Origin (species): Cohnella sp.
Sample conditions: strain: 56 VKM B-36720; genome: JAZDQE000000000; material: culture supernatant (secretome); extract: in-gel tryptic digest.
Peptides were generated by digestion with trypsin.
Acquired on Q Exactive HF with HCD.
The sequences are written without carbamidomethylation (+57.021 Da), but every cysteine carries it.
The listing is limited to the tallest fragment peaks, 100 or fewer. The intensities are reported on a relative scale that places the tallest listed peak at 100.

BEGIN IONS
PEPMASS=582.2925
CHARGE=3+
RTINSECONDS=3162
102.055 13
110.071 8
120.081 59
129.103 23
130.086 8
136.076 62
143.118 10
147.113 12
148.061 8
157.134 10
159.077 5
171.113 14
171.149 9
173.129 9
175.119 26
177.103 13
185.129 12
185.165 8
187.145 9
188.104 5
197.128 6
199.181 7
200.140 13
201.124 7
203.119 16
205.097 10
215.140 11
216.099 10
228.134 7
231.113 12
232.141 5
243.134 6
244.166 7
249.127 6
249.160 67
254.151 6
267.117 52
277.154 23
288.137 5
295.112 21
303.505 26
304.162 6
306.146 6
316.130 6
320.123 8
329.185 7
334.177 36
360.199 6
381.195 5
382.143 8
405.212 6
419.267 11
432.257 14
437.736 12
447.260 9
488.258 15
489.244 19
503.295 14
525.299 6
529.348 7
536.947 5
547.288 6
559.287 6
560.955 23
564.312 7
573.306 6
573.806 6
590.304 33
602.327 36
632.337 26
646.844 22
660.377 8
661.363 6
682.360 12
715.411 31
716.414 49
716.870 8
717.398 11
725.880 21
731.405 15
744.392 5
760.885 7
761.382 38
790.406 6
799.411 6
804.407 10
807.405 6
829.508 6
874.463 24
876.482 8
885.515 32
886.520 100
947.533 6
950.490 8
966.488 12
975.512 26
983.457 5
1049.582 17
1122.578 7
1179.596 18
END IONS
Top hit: M[+15.9949]FSALGFTLEEAKER
Estimated confidence: 99%
Mods: oxidation on M1; Monoisotopic mass: 1743.8502 Da; Matched intensity: 36%; Cleavages seen: 14 of 14; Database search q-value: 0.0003; Neutral mass: 1743.856 Da
Labelled peaks:
m/z 102.055: immonium E
m/z 120.081: immonium F
m/z 175.119: y1
m/z 231.113: b2-CH4SO
m/z 267.117: a2
m/z 288.137: internal FSA-H2O
m/z 295.112: b2
m/z 304.162: y2
m/z 306.146: internal FSA
m/z 329.185: internal EAK
m/z 381.195: y6^2
m/z 382.143: b3
m/z 432.257: y3
m/z 437.736: y7^2
m/z 488.258: y8^2
m/z 503.295: y4
m/z 559.287: b6-CH4SO
m/z 560.955: p-CH4SO^3
m/z 590.304: y10^2
m/z 632.337: y5
m/z 646.844: y11^2
m/z 682.360: y12^2
m/z 716.870: y13-H2O^2
m/z 725.880: y13^2
m/z 761.382: y6
m/z 790.406: y14-H2O^2
m/z 799.411: y14^2
m/z 807.405: b8-CH4SO
m/z 874.463: y7
m/z 975.512: y8
m/z 1122.578: y9
m/z 1179.596: y10
Likely interfering peptide: LYGLLLEQGR [z=2] - y2 232.141, b2 277.154, b3 334.177, y3 360.199, b4 447.260, y4 489.244, y5 602.327, y6 715.411, y8 885.515